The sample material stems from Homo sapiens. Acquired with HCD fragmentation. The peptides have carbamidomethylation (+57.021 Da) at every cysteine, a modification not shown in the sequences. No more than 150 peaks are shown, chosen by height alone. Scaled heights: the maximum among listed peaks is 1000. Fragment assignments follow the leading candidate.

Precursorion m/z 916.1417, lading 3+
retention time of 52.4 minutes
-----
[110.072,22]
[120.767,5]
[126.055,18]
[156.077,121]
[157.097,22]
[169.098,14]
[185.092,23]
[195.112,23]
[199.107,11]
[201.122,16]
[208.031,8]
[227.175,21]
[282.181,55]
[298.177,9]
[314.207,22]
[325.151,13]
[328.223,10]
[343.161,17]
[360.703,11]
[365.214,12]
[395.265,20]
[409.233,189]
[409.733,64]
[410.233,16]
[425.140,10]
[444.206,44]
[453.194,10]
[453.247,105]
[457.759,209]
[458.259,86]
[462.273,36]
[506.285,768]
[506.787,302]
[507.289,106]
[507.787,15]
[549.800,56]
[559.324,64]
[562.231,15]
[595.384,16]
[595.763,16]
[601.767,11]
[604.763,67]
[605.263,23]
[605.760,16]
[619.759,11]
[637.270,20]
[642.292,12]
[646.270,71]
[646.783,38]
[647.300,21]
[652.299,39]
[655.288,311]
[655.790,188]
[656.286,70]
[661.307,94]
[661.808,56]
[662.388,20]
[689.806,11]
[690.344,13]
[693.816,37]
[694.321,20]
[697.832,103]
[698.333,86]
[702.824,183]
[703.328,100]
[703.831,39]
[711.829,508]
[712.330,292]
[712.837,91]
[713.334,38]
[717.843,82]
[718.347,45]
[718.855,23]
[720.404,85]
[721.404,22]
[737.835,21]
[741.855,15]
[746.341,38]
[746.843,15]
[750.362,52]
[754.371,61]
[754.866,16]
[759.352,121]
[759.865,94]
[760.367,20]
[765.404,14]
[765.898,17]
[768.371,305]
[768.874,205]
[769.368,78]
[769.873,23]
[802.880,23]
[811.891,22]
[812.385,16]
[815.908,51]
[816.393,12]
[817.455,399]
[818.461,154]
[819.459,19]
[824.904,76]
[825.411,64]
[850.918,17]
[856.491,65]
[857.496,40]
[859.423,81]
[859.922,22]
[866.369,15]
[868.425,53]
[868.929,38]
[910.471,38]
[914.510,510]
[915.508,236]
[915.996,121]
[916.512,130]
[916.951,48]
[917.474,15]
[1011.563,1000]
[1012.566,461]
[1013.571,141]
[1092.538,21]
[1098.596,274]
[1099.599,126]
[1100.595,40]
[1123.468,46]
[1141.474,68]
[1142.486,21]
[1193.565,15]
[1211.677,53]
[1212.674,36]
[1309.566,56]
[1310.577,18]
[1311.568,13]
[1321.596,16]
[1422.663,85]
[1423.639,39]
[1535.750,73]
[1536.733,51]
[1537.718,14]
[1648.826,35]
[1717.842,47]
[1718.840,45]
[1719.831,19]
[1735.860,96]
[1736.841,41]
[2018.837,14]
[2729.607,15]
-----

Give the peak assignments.
y1+ +H: 156.077
y4+ +PSL: 453.247
y7+ +PGL: 720.404
y7++: 360.703
y8+ +P: 817.455
y8++: 409.233
y9+ +P: 914.510
y9++: 457.759
y10+ +P: 1011.563
y10++: 506.285
y11+ +S: 1098.596
y11++: 549.800
y12+ +L: 1211.677
b2+ +TP: 199.107
b4+ +SG: 343.161
b5+ +T: 444.206
b12+: 1141.474
b14+ +PA: 1309.566
b14++: 655.288
b15+ +L: 1422.663
b15++: 711.829
b16+ +L: 1535.750
b16++: 768.371
b17+ +L: 1648.826
b17++: 824.904
b18+ +S: 1735.860
b18++: 868.425
b4-H2O+: 325.151
b12-H2O+: 1123.468
b12-H2O++: 562.231
b15-H2O++: 702.824
b17-H2O++: 815.908
b18-H2O+: 1717.842
b18-H2O++: 859.423
p-NH3+++: 910.471
internal-PS-CO: 157.097
internal-PA: 169.098
internal-PS: 185.092
internal-PP: 195.112
internal-LS: 201.122
internal-LL: 227.175
internal-PAL: 282.181
internal-LSP: 298.177
internal-LLS: 314.207
internal-PALL: 395.265
internal-PPPGL: 462.273
internal-PPPPGL: 559.324
internal-PALLLS: 595.384
Imm-H: 110.072
y8++ 13C: 409.733
y8++ 13C2: 410.233
y9++ 13C: 458.259
y10++ 13C: 506.787
y10++ 13C2: 507.289
y10++ 13C3: 507.787
b14++ 13C: 655.790
b14++ 13C2: 656.286
b15-H2O++ 13C: 703.328
b15-H2O++ 13C2: 703.831
b15++ 13C: 712.330
b15++ 13C2: 712.837
b15++ 13C3: 713.334
y7+ 13C: 721.404
b16++ 13C: 768.874
y8+ 13C: 818.461
y8+ 13C2: 819.459
b17++ 13C: 825.411
b18-H2O++ 13C: 859.922
b18++ 13C: 868.929
y9+ 13C: 915.508
y9+ 13C2: 916.512
y10+ 13C: 1012.566
y10+ 13C2: 1013.571
y11+ 13C: 1099.599
y11+ 13C2: 1100.595
b12+ 13C: 1142.486
y12+ 13C: 1212.674
b14+ 13C: 1310.577
b18-H2O+ 13C: 1718.840
b18-H2O+ 13C2: 1719.831

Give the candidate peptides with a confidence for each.
#1 TPSGTPDHSSSSPALLLSPPPPGLPSLH, 99%

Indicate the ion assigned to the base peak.
For m/z 1011.563, the assignment is y10+: the last 10 residues (PPPPGLPSLH), charge 1+.

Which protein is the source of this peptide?
Homeobox protein SIX2 (SIX2, Q9NPC8), residues 217 to 244.